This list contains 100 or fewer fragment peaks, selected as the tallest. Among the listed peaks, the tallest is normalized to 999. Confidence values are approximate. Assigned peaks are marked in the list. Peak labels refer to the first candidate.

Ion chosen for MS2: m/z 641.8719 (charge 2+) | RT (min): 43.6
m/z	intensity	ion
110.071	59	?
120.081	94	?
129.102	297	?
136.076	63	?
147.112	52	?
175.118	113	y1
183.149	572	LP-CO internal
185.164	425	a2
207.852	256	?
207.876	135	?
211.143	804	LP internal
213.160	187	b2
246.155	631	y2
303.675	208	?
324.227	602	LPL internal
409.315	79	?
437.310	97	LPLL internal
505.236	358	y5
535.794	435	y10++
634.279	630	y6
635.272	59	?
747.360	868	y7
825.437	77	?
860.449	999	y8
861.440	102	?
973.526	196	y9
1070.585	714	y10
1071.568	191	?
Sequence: VLPLLIESGDAR [confident]
PTMs: none | Calculated mass: 1281.7293 Da | Bond coverage: 8 of 11 | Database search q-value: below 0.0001 | Protein: RecBCD enzyme subunit RecC (recC, A0AB74DG74) | Order taken from the database: V1-L2, S8-D10

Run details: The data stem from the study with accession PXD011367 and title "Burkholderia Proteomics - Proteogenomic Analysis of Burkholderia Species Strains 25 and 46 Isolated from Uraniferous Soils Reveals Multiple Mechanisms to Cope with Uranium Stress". The specimen is from Burkholderia sp. H5.7(2011). Experimental condition: strain: SRS-46; genome: SAMN08567954; material: cells; treatment: untreated (no uranium); dose: 0 µM uranium; time: 1 day; medium: 4 M medium with 0.04% yeast extract. Proteins were cut into peptides with trypsin. MS used: Q Exactive.